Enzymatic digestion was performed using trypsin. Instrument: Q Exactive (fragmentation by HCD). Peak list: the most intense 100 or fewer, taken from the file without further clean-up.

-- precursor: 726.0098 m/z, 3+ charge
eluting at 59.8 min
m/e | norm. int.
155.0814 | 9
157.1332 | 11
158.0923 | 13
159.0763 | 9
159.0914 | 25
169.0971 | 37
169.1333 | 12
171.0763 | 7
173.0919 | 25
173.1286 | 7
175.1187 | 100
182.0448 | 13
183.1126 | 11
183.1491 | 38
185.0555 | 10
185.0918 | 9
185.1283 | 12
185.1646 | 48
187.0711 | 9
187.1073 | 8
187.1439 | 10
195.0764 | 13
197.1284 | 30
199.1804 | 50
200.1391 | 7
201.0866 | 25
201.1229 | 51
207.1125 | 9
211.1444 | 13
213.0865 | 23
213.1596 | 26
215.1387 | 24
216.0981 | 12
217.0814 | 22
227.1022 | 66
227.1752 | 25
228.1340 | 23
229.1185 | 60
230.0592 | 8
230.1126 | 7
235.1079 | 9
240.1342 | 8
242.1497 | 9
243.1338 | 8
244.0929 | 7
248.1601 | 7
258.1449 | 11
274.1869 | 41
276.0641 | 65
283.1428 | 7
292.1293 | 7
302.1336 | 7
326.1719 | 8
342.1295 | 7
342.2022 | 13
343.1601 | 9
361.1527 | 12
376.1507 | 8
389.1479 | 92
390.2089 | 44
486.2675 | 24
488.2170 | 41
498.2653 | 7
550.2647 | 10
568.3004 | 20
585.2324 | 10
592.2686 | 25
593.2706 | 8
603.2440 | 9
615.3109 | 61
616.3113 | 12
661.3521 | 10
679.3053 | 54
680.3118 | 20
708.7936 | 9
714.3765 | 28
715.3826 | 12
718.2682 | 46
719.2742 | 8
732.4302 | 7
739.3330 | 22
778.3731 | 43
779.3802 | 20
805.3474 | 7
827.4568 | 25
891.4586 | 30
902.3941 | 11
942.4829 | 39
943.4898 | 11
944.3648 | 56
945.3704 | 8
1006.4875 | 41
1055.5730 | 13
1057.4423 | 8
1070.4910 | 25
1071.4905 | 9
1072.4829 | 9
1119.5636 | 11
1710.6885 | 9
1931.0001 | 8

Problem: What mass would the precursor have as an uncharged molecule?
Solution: A neutral mass of 2175.008 Da follows from (m/z − 1.00728) × 3.

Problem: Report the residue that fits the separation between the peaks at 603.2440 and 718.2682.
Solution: The distance between the peaks is 115.0242, which fits the residue mass of aspartate (D), 115.0269.

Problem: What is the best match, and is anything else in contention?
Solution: C[+57.0215]DLVDDPELIDLVEM[+15.9949]EVR - secure, 99%

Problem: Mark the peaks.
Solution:
y1-17	158.0923
y1	175.1187
y2	274.1869
b2	276.0641
internal DPE	342.1295
internal LID	342.2022
a3	361.1527
internal VEM[+15.9949]	376.1507
b3	389.1479
y4-64	486.2675
b4	488.2170
y4	550.2647
internal PELID	568.3004
b5-18	585.2324
b5	603.2440
y5-64	615.3109
y5-64+i	616.3113
y5	679.3053
y5+i	680.3118
y6-64	714.3765
y6-64+i	715.3826
b6	718.2682
b6+i	719.2742
y6	778.3731
y6+i	779.3802
y7-64	827.4568
y7	891.4586
y8-64	942.4829
y8-64+i	943.4898
b8	944.3648
b8+i	945.3704
y8	1006.4875
y9-64	1055.5730
b9	1057.4423
y9	1119.5636

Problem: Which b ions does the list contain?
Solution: b2, b3, b4, b5, b6, b8 and b9.

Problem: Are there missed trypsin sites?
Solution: Zero missed sites.